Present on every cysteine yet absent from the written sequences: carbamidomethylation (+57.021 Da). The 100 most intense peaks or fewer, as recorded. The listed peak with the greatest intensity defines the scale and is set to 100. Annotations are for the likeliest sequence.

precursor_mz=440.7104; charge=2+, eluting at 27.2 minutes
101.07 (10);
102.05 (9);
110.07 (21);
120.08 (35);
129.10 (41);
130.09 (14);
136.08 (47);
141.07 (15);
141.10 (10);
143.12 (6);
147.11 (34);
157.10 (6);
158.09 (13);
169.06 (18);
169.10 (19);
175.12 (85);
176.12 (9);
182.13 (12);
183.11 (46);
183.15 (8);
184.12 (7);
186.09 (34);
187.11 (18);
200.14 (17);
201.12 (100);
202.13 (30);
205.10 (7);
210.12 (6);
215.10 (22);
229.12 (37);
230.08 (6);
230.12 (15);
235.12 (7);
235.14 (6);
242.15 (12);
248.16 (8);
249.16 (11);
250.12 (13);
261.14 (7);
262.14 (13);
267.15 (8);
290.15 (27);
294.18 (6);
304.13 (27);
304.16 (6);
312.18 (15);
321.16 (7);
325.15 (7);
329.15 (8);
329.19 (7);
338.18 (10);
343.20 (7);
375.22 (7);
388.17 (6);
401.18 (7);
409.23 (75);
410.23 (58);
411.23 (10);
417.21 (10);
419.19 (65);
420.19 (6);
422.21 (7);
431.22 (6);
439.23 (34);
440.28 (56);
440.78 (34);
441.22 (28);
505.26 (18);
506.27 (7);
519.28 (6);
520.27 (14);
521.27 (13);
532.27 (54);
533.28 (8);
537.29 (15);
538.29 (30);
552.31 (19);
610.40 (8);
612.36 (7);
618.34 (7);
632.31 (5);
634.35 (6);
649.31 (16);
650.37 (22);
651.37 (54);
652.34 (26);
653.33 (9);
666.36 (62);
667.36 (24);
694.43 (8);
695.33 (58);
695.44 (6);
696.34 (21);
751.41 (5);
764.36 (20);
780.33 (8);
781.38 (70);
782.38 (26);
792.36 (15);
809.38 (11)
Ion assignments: 102.05 [imm. E] | 136.08 [imm. Y] | 158.09 [a2] | 169.06 [b2-NH3] | 175.12 [y1] | 176.12 [y1 iso1] | 186.09 [b2] | 290.15 [y2] | 321.16 [a3] | 401.18 [y3-H2O] | 419.19 [y3] | 420.19 [y3 iso1] | 532.27 [y4] | 533.28 [y4 iso1] | 695.33 [y5] | 696.34 [y5 iso1] | 792.36 [y6-NH3] | 809.38 [y6]
Suggested sequence: ANYLEDR
Chance of being right: 0.99
Alternative assignments: none in contention
Monoisotopic mass: 879.4086 Da; Mass error: -2.7 ppm; Matched intensity: 24%; Bonds covered: 6 of 6; Source protein: Syntaxin-binding protein 3 (STXBP3, O00186); Location: 519-525; Taxon: Homo sapiens; Neutral mass: 879.406 Da; Residues whose order the peaks leave open: none

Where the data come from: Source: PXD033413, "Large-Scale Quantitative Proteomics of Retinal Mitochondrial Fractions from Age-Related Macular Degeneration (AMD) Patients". The sample comes from Homo sapiens. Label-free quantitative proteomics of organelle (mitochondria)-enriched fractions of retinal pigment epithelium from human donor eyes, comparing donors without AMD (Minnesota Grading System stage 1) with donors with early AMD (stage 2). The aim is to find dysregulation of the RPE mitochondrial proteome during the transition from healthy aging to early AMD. Protease for the digest: trypsin. Spectrometer: Orbitrap Fusion Lumos.